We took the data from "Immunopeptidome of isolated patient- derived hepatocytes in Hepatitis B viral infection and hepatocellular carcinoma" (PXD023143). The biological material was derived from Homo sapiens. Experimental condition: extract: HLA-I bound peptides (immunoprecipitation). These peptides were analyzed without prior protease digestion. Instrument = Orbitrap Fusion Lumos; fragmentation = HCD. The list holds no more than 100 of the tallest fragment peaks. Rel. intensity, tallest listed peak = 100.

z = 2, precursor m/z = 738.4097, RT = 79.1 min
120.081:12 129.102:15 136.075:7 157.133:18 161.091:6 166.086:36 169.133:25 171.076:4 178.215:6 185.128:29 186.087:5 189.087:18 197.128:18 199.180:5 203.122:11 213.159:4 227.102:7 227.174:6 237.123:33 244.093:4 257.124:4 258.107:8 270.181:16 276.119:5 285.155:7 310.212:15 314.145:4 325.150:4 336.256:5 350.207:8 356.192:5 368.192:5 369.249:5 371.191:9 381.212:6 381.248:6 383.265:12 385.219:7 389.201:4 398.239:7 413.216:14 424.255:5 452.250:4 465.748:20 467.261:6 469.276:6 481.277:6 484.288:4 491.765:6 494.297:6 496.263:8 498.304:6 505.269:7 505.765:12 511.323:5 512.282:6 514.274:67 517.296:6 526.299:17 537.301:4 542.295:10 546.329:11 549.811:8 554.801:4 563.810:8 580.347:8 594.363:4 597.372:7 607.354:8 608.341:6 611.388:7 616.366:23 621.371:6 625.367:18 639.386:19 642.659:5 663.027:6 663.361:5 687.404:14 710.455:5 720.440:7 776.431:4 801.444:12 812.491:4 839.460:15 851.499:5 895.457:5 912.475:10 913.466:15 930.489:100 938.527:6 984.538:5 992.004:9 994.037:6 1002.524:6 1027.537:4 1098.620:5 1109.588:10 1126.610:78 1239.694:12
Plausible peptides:
1. TSSLKVANEPVLAF (0.99)
Modified residues: none
Elemental formula: C67H110N16O21
Monoisotopic mass: 1474.8031 Da
Precursor error: +1.2 ppm
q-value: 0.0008
Protein: Delta-1-pyrroline-5-carboxylate dehydrogenase, mitochondrial (ALDH4A1, P30038)
Position in protein: 27-40
Protein's organism: Homo sapiens
Neutral mass: 1474.805 Da
Order taken from the database: T1-S2
Ions assigned: imm. F (120.08), internal LA-28 (157.13), a2 (161.09), y1 (166.09), internal PV-28 (169.13), b2-18 (171.08), internal LA (185.13), internal AN (186.09), b2 (189.09), internal PV (197.13), internal VL (213.16), internal EP (227.10), y2 (237.12), internal NE (244.09), b3-18 (258.11), b3 (276.12), internal VAN (285.16), internal PVL (310.21), y3 (350.21), b4-18 (371.19), internal PVLA (381.25), b4 (389.20), b9^2 (465.75), b10-18^2 (505.27), b10-17^2 (505.77), b10^2 (514.27), b5 (517.30), y5 (546.33), b11-18^2 (554.80), b11^2 (563.81), b6 (616.37), b7 (687.40), b8 (801.44), b9-18 (912.48), b9-17 (913.47), b9 (930.49), b10 (1027.54), a11 (1098.62), b11-17 (1109.59), b11 (1126.61), b12 (1239.69)